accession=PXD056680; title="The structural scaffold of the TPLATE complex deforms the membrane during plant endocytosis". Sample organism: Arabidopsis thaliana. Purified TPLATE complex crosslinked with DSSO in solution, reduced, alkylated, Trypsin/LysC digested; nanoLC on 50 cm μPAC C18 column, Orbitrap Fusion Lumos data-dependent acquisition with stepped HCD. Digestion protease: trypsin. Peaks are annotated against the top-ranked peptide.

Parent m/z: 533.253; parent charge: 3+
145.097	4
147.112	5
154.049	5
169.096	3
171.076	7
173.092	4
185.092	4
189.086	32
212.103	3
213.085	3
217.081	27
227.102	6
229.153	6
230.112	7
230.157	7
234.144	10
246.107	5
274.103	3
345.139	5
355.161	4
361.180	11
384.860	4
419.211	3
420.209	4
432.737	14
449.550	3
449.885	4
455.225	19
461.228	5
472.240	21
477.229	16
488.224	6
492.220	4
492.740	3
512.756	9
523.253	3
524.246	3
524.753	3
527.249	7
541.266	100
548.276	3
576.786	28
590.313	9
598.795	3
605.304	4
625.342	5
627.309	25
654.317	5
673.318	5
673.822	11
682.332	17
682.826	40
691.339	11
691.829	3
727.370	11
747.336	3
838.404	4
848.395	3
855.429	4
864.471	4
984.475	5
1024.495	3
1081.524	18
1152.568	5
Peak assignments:
| m/z | ion |
|---|---|
| 147.112 | y1 +K |
| 234.144 | y2 +S |
| 420.209 | y3 +E(cam) |
| 477.229 | y4 +G |
| 590.313 | y5 +I |
| 727.370 | y6 +H |
| 855.429 | y7 +Q |
| 984.475 | y8 +E |
| 492.740 | y8²⁺ |
| 1081.524 | y9 +P |
| 541.266 | y9²⁺ |
| 1152.568 | y10 +A |
| 576.786 | y10²⁺ |
| 627.309 | y11²⁺ +T |
| 691.339 | y12²⁺ +Q |
| 461.228 | y12³⁺ |
| 217.081 | b2 +SE |
| 345.139 | b3 +Q |
| 230.112 | y4-H2O²⁺ |
| 838.404 | y7-NH3 |
| 419.211 | y7-H2O²⁺ |
| 682.332 | y12-H2O²⁺ |
| 682.826 | y12-NH3²⁺ |
| 189.086 | a2 |
| 527.249 | prec-H2O³⁺ |
| 145.097 | internal TA-CO |
| 169.096 | internal AP |
| 173.092 | internal TA |
| 227.102 | internal PE |
| 246.107 | internal E(cam)S-CO |
| 274.103 | internal E(cam)S |
| 355.161 | internal PEQ |
| 492.220 | internal PEQH |
| 605.304 | internal PEQHI |
Candidate: SEQTAPEQHIGE(cam)SK, 0.90
Modified residues: carbamidomethylation on E12; Molecular formula: C65H104N20O27; Share of listed intensity explained: 70%; Bond coverage: 12 of 13; Observed mass: 1596.737 Da; Residues whose order the peaks leave open: S1-E2